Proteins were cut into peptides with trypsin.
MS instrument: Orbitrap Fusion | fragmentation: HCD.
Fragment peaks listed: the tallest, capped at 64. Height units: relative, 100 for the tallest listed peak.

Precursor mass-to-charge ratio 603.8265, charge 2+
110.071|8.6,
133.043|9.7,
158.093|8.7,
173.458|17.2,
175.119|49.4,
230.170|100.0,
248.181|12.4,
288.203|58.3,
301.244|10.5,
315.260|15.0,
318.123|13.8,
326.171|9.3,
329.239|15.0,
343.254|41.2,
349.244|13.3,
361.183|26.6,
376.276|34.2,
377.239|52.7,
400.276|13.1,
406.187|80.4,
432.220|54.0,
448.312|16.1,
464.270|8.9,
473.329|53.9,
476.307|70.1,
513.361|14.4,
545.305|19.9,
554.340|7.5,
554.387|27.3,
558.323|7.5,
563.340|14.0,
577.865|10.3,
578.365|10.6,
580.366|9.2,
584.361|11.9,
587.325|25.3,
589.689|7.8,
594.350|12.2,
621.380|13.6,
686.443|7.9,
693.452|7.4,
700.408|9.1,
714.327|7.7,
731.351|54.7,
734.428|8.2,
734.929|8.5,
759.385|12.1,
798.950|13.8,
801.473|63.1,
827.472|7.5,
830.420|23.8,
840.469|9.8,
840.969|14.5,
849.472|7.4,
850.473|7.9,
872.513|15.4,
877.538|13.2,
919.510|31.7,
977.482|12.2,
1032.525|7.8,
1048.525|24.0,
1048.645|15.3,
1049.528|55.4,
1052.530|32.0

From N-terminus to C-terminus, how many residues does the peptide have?
Its length is 8 residues.

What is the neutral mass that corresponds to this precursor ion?
1205.638 Da, i.e. (m/z − 1.00728) × 2.

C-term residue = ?
Arginine, written R.

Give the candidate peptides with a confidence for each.
(tmt)-FVPLDAC(cam)R
Confidence: very strong

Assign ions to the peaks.
230.170 = cleaved tag, 406.187 = y3, 476.307 = b2, 801.473 = b5, 731.351 = y6, 377.239 = b1, 175.119 = y1, 830.420 = y7, 448.312 = a2, 872.513 = b6, 318.123 = y2-NH3, 349.244 = a1, 133.043 = imm(C(cam)), 326.171 = internal-PLD, 158.093 = y1-NH3, 686.443 = b4, 714.327 = y6-NH3

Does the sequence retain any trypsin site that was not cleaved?
There are none.

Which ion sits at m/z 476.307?
The annotation at m/z 476.307 is b2, which stands for the first 2 residues (FV), charge 1+.

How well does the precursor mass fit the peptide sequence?
A theoretical m/z of 603.8288 puts the error at -3.7 ppm.